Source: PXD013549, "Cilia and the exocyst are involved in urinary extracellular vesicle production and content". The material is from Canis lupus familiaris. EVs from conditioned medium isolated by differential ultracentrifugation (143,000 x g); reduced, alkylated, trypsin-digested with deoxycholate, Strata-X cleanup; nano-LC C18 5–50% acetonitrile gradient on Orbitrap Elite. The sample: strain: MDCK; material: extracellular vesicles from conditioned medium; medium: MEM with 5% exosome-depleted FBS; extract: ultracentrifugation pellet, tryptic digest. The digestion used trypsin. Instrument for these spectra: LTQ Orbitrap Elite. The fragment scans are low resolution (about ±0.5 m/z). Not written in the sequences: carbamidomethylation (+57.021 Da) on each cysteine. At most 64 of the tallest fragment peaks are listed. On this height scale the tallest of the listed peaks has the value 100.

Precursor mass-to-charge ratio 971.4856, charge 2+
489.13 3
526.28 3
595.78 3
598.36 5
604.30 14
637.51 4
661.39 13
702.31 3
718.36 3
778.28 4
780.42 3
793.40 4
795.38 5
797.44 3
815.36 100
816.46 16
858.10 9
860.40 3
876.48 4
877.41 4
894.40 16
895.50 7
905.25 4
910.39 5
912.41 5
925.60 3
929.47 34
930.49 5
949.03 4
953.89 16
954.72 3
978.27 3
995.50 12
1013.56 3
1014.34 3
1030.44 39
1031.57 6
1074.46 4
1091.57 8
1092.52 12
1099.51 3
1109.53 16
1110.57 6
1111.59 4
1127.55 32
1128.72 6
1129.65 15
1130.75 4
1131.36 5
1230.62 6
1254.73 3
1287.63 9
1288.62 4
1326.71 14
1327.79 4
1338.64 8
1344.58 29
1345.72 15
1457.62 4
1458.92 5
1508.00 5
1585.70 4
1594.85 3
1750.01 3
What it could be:
  NLEQLGGTVTNPGGPGTSSR (99%)
Mods: none
Formula: C79H132N26O31
Share of listed intensity explained: 75%
Bonds covered: 12 of 19
Protein match: Syntaxin-binding protein 2 (STXBP2, Q28288)
Protein positions: 440-459
Protein's organism: Canis lupus
Measured neutral mass: 1940.957 Da
Residues whose order the peaks leave open: N1-L2, Q4-L5, P15-R20
What each peak is:
* 604.30 = y6
* 661.39 = y7
* 718.36 = y8
* 815.36 = y9
* 929.47 = y10
* 1030.44 = y11
* 1129.65 = y12
* 1230.62 = y13
* 1287.63 = y14
* 1344.58 = y15
* 1585.70 = y17
* 793.40 = y17^2+
* 858.10 = y18^2+
* 598.36 = b5
* 1013.56 = b10
* 1127.55 = b11
* 1338.64 = b14
* 797.44 = y9-H2O
* 1326.71 = y15-H2O
* 795.38 = b8-H2O
* 894.40 = b9-H2O
* 995.50 = b10-H2O
* 1109.53 = b11-H2O
* 816.46 = y9 isotope
* 930.49 = y10 isotope
* 1031.57 = y11 isotope
* 1128.72 = b11 isotope
* 1130.75 = y12 isotope
* 1288.62 = y14 isotope
* 1327.79 = y15-H2O isotope
* 1345.72 = y15 isotope